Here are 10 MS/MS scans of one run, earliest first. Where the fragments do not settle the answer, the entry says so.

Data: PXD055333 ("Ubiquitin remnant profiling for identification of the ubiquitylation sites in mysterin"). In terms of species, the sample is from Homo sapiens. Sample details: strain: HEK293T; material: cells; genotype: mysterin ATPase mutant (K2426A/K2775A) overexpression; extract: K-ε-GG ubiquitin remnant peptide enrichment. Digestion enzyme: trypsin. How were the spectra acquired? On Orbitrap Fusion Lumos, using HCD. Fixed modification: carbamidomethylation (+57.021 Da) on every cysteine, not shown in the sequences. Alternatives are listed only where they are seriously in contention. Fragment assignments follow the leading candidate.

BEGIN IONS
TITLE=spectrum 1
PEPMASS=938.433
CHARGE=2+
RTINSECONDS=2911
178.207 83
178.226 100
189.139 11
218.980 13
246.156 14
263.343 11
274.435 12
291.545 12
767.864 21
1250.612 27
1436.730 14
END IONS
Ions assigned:
| m/z | ion |
|---|---|
| 246.156 | y2 |
| 1250.612 | y11 |
Proposed sequence: GGGGGGPGEGFDVAK[GG]TGDAR, 60%

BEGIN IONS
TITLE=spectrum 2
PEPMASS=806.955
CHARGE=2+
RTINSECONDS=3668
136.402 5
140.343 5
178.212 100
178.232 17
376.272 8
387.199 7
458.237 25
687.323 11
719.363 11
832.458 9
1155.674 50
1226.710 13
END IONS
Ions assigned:
| m/z | ion |
|---|---|
| 387.199 | b3 |
| 458.237 | b4 |
| 719.363 | y7 |
| 832.458 | y8 |
| 1155.674 | y11 |
| 1226.710 | y12 |
Proposed sequence: SGK[GG]APILIATDVASR, 90%
Intensity explained: 44%
Order taken from the database: S1-K3, P5-L7, A9-R15

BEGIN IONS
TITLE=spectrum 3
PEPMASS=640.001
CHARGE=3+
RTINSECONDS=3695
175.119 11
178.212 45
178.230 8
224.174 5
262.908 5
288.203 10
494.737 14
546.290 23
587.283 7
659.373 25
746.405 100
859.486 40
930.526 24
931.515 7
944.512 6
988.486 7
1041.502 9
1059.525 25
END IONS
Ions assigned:
| m/z | ion |
|---|---|
| 175.119 | y1 |
| 288.203 | y2 |
| 494.737 | b8^2 |
| 546.290 | y4 |
| 659.373 | y5 |
| 746.405 | y6 |
| 859.486 | y7 |
| 930.526 | y8 |
| 988.486 | b8 |
| 1041.502 | b9-18 |
| 1059.525 | b9 |
Proposed sequence: TK[GG]NLSSNEAISLEEIR, 90%
Intensity explained: 78%
Order taken from the database: T1-E8

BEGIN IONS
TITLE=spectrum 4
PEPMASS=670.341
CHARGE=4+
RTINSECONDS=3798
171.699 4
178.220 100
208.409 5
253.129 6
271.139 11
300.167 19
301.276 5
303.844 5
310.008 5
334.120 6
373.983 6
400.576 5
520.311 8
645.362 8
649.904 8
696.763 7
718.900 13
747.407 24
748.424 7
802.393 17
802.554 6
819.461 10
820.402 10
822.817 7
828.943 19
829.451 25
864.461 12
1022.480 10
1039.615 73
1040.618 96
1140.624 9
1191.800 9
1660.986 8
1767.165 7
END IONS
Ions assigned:
| m/z | ion |
|---|---|
| 718.900 | y12^2 |
| 747.407 | y13^2 |
| 802.393 | b7-18 |
| 819.461 | y6 |
| 820.402 | b7 |
| 828.943 | y14^2 |
| 829.451 | y14^2 M+1 |
| 864.461 | y15^2 |
| 1022.480 | b9 |
Proposed sequence: IHVYGYSMAYGPAQHAISTEK[GG]IK, 70% / IHVYGYSMAYGPAQHAISTEKIK[GG], 20%
The fragments leave the site open.

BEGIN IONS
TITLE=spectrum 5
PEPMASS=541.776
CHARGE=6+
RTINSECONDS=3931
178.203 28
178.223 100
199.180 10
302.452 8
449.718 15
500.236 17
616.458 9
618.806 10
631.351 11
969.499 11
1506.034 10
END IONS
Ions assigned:
| m/z | ion |
|---|---|
| 449.718 | y8^2 |
| 500.236 | y9^2 |
| 618.806 | b11^2 |
Proposed sequence: ALSDHHIYLEGTLLK[GG]PNMVTPGHACTQK, 60%

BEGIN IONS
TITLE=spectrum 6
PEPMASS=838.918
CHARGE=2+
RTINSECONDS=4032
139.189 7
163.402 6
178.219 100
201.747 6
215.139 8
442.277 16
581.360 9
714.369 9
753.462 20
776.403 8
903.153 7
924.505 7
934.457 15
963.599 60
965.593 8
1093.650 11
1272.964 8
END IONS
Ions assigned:
| m/z | ion |
|---|---|
| 215.139 | b2 |
| 776.403 | y7 |
| 934.457 | y9 |
Proposed sequence: TIFAYFTGSK[GG]DAGGK, 50% / TIFAYFTGSKDAGGK[GG], 10%
The fragments leave the site open.

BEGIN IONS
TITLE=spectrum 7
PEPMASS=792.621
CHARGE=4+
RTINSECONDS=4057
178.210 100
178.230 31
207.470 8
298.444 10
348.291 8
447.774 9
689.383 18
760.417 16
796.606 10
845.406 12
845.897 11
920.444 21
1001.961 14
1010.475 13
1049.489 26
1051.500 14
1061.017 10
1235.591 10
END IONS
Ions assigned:
| m/z | ion |
|---|---|
| 689.383 | y6 |
| 760.417 | y7 |
| 845.406 | b14^2 |
| 920.444 | y8 |
| 1049.489 | y9 |
| 1235.591 | y11 |
Proposed sequence: KAVIK[GG]NADMSEEMQQDSVECATQALEK, 65% / K[GG]AVIKNADMSEEMQQDSVECATQALEK, 25%
The fragments leave the site open.

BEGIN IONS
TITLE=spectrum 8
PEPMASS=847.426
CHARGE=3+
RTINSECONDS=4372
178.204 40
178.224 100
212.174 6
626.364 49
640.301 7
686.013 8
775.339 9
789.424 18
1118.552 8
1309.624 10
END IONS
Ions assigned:
| m/z | ion |
|---|---|
| 626.364 | y6 |
| 789.424 | y7 |
| 1118.552 | b8 |
| 1309.624 | y13 |
Proposed sequence: SEFYK[GG]HIVLSGGSTMYPGLPSR, 60%

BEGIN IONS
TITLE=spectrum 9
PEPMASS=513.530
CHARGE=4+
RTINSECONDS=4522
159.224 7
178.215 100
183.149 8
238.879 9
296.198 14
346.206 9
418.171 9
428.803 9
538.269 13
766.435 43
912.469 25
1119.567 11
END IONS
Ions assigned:
| m/z | ion |
|---|---|
| 538.269 | b8^2 |
| 766.435 | y6 |
| 912.469 | b7 |
Proposed sequence: K[GG]HSQFIGYPITLYLEK, 30% / K[GG]HSQFLGYPITLYLEK, 30%
The sequence fits with Ile and with Leu.

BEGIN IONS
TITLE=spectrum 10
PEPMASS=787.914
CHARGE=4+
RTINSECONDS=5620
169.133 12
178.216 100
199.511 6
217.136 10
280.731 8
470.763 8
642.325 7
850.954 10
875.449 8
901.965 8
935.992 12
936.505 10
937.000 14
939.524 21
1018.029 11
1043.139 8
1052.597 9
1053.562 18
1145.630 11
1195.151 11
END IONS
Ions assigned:
| m/z | ion |
|---|---|
| 217.136 | a2 |
| 850.954 | y13^2 |
| 935.992 | y15^2 |
| 939.524 | y8 |
| 1052.597 | y9 |
Proposed sequence: LMNETTAVALAYGIYK[GG]QDLPALEEKPR, 50% / LMNETTAVALAYGIYKQDLPALEEK[GG]PR, 10%
The fragments leave the site open.